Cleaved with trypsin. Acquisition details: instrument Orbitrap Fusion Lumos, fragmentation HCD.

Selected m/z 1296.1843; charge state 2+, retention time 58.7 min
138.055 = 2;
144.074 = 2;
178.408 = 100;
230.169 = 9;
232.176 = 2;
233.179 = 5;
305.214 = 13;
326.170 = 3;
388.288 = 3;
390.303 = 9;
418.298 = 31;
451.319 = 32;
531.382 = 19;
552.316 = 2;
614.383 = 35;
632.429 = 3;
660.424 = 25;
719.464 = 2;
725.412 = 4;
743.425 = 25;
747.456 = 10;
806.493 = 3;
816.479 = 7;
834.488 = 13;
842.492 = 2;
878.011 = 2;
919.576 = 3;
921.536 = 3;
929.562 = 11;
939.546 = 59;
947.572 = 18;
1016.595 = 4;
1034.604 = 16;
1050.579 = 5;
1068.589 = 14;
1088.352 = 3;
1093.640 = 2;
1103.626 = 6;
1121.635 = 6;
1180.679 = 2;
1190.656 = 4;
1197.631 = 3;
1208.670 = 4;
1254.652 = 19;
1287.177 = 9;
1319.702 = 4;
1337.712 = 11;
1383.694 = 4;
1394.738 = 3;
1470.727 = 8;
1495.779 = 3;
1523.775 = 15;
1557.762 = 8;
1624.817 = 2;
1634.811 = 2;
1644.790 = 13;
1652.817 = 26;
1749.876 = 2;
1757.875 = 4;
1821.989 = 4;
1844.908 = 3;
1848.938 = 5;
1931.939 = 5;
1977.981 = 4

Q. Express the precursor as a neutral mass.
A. 2590.354 Da [(m/z − 1.00728) × 2].

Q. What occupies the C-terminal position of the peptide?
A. It is lysine (K).

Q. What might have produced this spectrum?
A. (+304.21)-LLESSLSSSEGEEPVEYK(+304.21) [99%]

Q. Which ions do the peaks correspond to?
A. 305.214 [whole tag], 326.170 [internal EPV], 390.303 [a1+], 418.298 [b1+], 451.319 [y1+], 531.382 [b2+], 614.383 [y2+], 632.429 [a3+], 660.424 [b3+], 719.464 [a4+], 725.412 [y3-H2O+], 743.425 [y3+], 747.456 [b4+], 806.493 [a5+], 816.479 [b5-H2O+], 834.488 [b5+], 842.492 [y4+], 919.576 [a6+], 921.536 [y5-H2O+], 929.562 [b6-H2O+], 939.546 [y5+], 947.572 [b6+], 1016.595 [b7-H2O+], 1034.604 [b7+], 1050.579 [y6-H2O+], 1068.589 [y6+], 1093.640 [a8+], 1103.626 [b8-H2O+], 1121.635 [b8+], 1180.679 [a9+], 1190.656 [b9-H2O+], 1197.631 [y7+], 1208.670 [b9+], 1254.652 [y8+], 1287.177 [parent-H2O++], 1319.702 [b10-H2O+], 1337.712 [b10+], 1383.694 [y9+], 1394.738 [b11+], 1470.727 [y10+], 1495.779 [a12+], 1523.775 [b12+], 1557.762 [y11+], 1624.817 [a13+], 1634.811 [b13-H2O+], 1644.790 [y12+], 1652.817 [b13+], 1749.876 [b14+], 1757.875 [y13+], 1844.908 [y14+], 1848.938 [b15+], 1931.939 [y15+], 1977.981 [b16+]